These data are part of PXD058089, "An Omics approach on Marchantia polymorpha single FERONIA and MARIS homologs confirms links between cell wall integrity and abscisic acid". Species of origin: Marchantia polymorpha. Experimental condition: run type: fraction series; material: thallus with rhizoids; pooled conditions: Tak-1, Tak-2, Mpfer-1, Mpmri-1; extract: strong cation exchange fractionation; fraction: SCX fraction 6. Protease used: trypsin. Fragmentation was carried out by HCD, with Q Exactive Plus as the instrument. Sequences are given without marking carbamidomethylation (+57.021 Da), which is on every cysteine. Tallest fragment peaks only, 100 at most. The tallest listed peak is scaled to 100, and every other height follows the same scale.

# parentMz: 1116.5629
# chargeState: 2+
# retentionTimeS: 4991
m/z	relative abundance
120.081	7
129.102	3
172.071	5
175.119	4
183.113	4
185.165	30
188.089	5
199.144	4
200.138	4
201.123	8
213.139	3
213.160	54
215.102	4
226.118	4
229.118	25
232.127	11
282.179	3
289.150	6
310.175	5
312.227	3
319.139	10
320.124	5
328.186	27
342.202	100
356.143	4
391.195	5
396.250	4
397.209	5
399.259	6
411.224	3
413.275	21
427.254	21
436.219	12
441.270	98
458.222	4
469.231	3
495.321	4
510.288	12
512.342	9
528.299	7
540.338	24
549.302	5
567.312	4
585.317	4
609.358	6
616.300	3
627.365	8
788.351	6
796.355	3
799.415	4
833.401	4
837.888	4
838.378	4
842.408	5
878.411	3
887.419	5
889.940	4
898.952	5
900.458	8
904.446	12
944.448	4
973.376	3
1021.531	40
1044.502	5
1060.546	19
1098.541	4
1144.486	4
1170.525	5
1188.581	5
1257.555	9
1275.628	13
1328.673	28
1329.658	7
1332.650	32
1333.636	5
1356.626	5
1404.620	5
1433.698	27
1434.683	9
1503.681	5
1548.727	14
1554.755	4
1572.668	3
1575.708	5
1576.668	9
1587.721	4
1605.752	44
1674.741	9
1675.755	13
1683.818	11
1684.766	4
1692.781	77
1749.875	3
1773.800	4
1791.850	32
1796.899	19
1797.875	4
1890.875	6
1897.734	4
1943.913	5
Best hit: IVEVVSGDTGSQRPEELFGNV
Confidence: 0.99
Modified residues: none | Chemical formula: C96H154N26O35 | Matched intensity: 76% | Backbone bonds with an ion: 16 of 20 | From protein: NAD(P)-binding domain-containing protein (AXG93_685s1050, A0A176WFE3) | Protein's organism: Marchantia polymorpha | Precursor neutral mass: 2231.111 Da | Order not fixed by the main ion series: I1-V2, S11-Q12, P14-E15, N20-V21
What each peak is:
120.081 → F immonium
172.071 → int(GN)
185.165 → a2
199.144 → int(VV)
201.123 → int(VE-CO)
213.160 → b2
215.102 → y2-NH3
229.118 → int(VE)
232.127 → y2
289.150 → y3
310.175 → int(VEV-H2O)
319.139 → int(FGN)
328.186 → int(VEV)
342.202 → b3
356.143 → int(PEE)
413.275 → a4
427.254 → int(VEVV)
436.219 → y4
441.270 → b4
469.231 → int(PEEL)
512.342 → a5
540.338 → b5
549.302 → y5
609.358 → b6-H2O
616.300 → int(PEELF)
627.365 → b6
799.415 → b8
833.401 → b16-H2O^2
837.888 → y16-H2O^2
838.378 → y16-NH3^2
842.408 → b16^2
887.419 → y8-NH3
889.940 → b17-H2O^2
898.952 → b17^2
900.458 → b9
904.446 → y8
1060.546 → y9
1275.628 → y11
1328.673 → b13
1332.650 → y12
1433.698 → y13
1548.727 → y14
1554.755 → b15
1587.721 → y15-H2O
1605.752 → y15
1675.755 → y16-NH3
1683.818 → b16
1692.781 → y16
1791.850 → y17
1796.899 → b17